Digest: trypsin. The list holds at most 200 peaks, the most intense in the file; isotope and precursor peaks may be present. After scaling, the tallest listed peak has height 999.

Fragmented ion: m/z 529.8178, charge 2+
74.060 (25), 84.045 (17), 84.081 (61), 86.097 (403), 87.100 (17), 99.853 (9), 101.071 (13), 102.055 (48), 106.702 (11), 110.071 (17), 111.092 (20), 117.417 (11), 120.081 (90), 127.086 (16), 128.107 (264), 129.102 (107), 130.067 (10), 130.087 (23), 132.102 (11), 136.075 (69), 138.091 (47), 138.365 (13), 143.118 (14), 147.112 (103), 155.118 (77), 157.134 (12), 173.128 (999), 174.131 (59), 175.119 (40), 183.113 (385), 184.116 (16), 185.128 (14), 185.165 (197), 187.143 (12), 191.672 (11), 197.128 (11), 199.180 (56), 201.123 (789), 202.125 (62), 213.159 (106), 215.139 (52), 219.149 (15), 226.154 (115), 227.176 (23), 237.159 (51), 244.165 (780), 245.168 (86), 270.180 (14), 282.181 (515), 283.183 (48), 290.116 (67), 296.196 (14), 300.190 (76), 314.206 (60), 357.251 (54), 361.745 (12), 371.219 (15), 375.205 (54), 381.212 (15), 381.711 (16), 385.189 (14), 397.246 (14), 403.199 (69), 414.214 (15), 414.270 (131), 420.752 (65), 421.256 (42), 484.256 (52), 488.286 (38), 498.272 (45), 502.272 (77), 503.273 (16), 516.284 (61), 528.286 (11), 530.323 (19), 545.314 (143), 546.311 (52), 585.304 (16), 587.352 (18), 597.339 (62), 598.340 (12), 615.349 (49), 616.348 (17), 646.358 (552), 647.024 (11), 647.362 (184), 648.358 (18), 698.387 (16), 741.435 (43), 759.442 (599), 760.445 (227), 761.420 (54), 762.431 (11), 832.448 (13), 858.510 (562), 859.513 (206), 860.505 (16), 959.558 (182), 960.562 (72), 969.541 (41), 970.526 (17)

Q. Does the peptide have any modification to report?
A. No.

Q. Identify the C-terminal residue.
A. K, lysine.

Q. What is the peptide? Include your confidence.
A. VTVLTMGLPK, 0.99

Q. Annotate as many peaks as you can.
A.
imm T: 74.060
imm K-NH3: 84.081
imm L/I: 86.097
imm L/I iso1: 87.100
y1-H2O: 129.102
y1-NH3: 130.087
y1: 147.112
a2: 173.128
a2 iso1: 174.131
b2-H2O: 183.113
b2-H2O iso1: 184.116
int(VL-CO): 185.165
int(LT-CO): 187.143
int(LT-H2O): 197.128
b2: 201.123
b2 iso1: 202.125
int(VL): 213.159
int(LT): 215.139
y2-H2O: 226.154
y2: 244.165
y2 iso1: 245.168
b3-H2O: 282.181
b3-H2O iso1: 283.183
int(TMG): 290.116
int(TVL-H2O): 296.196
b3: 300.190
int(TVL): 314.206
y3: 357.251
y7-H2O++: 371.219
y4-NH3: 397.246
int(LTMG): 403.199
y4: 414.270
y8-H2O++: 420.752
y8-H2O++ iso1: 421.256
y5: 545.314
y6: 646.358
y6 iso1: 647.362
y7-H2O: 741.435
y7: 759.442
y7 iso1: 760.445
y8: 858.510
y8 iso1: 859.513
y9: 959.558
y9 iso1: 960.562

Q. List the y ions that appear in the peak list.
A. y1, y2, y3, y4, y5, y6, y7, y8 and y9.

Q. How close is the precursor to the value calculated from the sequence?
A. The theoretical value, m/z 529.8176, yields a relative error of +0.5 ppm.

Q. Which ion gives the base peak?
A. What appears at m/z 173.128 is a2, namely the first 2 residues (VT), charge 1+, minus CO.

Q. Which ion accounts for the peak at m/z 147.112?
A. mz=147.112; ion=y1; description=the last residue (K), charge 1+